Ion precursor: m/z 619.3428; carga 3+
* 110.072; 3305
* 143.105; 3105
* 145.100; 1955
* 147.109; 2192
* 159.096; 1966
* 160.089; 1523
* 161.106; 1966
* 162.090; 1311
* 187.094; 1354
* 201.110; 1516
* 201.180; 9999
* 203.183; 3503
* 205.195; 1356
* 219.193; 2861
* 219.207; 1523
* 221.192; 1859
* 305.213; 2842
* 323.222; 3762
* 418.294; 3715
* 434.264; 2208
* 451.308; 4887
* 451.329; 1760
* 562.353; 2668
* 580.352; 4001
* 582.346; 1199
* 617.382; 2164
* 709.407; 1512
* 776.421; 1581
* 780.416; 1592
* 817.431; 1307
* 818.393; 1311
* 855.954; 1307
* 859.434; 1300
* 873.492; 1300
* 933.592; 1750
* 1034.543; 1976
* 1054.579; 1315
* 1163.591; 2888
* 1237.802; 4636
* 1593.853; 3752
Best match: (+304.21)-DREEISEIEK(+304.21) (fairly high)
PTMs: an iTRAQ 8-plex tag on the N-terminus and an iTRAQ 8-plex tag on K10; Elemental formula: C65[13C]14H134N20[15N]2O28; Theoretical neutral mass: 1855.0148 Da; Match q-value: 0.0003; Order not fixed by the main ion series: D1-S6, E9-K10
What each peak is:
* 110.072; 3305 ?
* 143.105; 3105 ?
* 145.100; 1955 ?
* 147.109; 2192 ?
* 159.096; 1966 ?
* 160.089; 1523 ?
* 161.106; 1966 ?
* 162.090; 1311 ?
* 187.094; 1354 ?
* 201.110; 1516 ?
* 201.180; 9999 ?
* 203.183; 3503 ?
* 205.195; 1356 ?
* 219.193; 2861 ?
* 219.207; 1523 ?
* 221.192; 1859 ?
* 305.213; 2842 tag ion
* 323.222; 3762 ?
* 418.294; 3715 ?
* 434.264; 2208 ?
* 451.308; 4887 ?
* 451.329; 1760 ?
* 562.353; 2668 y2-18
* 580.352; 4001 y2
* 582.346; 1199 ?
* 617.382; 2164 ?
* 709.407; 1512 ?
* 776.421; 1581 ?
* 780.416; 1592 ?
* 817.431; 1307 ?
* 818.393; 1311 ?
* 855.954; 1307 ?
* 859.434; 1300 ?
* 873.492; 1300 ?
* 933.592; 1750 ?
* 1034.543; 1976 b6
* 1054.579; 1315 ?
* 1163.591; 2888 b7
* 1237.802; 4636 ?
* 1593.853; 3752 ?

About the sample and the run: The sample analysed here came from Arachis hypogaea. The sample: run type: fraction series; material: shell; extract: high-pH reversed-phase peptide fraction; itraq channels: mixed treatment conditions. Protein digestion was performed with trypsin. MS used: TripleTOF 5600.